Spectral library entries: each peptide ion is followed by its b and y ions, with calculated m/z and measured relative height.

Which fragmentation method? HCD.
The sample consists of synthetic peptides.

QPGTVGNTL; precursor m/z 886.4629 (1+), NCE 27
mz 233.150 intensity 13.0 (y2)
mz 283.140 intensity 8.7 (b3)
mz 347.193 intensity 13.0 (y3)
mz 384.188 intensity 30.4 (b4)
mz 404.214 intensity 17.4 (y4)
mz 483.256 intensity 60.9 (b5)
mz 503.282 intensity 65.2 (y5)
mz 540.278 intensity 21.7 (b6)
mz 604.330 intensity 21.7 (y6)
mz 654.321 intensity 34.8 (b7)
mz 661.352 intensity 78.3 (y7)
mz 755.368 intensity 52.2 (b8)
mz 758.404 intensity 100.0 (y8)

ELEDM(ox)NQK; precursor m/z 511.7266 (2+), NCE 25
mz 147.113 intensity 33.0 (y1)
mz 243.134 intensity 44.0 (b2)
mz 275.171 intensity 15.0 (y2)
mz 389.214 intensity 30.0 (y3)
mz 390.663 intensity 18.0 (y6^2)
mz 536.250 intensity 40.0 (y4)
mz 634.239 intensity 19.0 (b5)
mz 651.277 intensity 96.0 (y5)
mz 780.319 intensity 100.0 (y6)

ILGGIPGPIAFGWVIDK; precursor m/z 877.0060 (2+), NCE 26
mz 227.175 intensity 6.0 (b2)
mz 262.140 intensity 2.0 (y2)
mz 284.197 intensity 2.0 (b3)
mz 341.218 intensity 51.0 (b4)
mz 375.224 intensity 2.0 (y3)
mz 454.302 intensity 19.0 (b5)
mz 474.292 intensity 1.0 (y4)
mz 573.321 intensity 4.0 (y10^2)
mz 650.358 intensity 49.0 (y12^2)
mz 706.900 intensity 3.0 (y13^2)
mz 717.393 intensity 3.0 (y6)
mz 864.461 intensity 3.0 (y7)
mz 935.499 intensity 4.0 (y8)
mz 1145.635 intensity 4.0 (y10)
mz 1202.657 intensity 4.0 (y11)
mz 1299.710 intensity 100.0 (y12)
mz 1526.837 intensity 3.0 (y15)